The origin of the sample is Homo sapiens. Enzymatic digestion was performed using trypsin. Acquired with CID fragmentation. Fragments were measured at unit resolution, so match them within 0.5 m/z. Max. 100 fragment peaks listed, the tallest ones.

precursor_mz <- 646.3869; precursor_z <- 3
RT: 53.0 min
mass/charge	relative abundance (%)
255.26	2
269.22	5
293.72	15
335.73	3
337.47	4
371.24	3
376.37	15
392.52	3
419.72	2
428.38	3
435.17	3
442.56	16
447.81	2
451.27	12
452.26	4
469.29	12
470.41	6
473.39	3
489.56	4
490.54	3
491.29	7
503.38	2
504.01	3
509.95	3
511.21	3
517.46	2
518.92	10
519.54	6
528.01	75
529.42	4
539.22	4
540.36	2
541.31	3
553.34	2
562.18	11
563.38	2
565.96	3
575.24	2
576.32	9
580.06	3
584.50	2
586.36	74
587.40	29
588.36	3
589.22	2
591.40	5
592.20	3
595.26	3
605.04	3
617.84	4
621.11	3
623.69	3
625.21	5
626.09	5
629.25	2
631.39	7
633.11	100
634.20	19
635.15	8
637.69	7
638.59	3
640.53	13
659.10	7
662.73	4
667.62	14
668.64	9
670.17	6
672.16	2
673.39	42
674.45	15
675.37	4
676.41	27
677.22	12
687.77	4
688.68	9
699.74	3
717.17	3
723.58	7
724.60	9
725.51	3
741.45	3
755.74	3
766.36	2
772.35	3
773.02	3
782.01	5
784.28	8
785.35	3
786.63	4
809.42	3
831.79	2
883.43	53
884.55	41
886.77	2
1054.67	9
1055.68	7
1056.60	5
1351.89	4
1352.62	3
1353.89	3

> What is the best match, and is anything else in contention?
1. [+229.1629]-TPLENVPGNLSPIK[+229.1629] - confident, 99%

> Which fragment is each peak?
293.72 is y3^2+ | 376.37 is y1 | 451.27 is y6^2+ | 518.92 is y8-H2O^2+ | 528.01 is y8^2+ | 541.31 is b3 | 576.32 is b9^2+ | 586.36 is y3 | 587.40 is y3 M+1 | 633.11 is b10^2+ | 640.53 is parent-H2O^3+ | 667.62 is b11-H2O^2+ | 673.39 is y4 | 674.45 is y4 M+1 | 676.41 is b11^2+ | 766.36 is b5-H2O | 883.43 is b6 | 1054.67 is y8 | 1055.68 is y8 M+1

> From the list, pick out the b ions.
b3, b6, b9, b10 and b11.

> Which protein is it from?
Neurobeachin (NBEA, Q8NFP9), residues 1519 to 1532.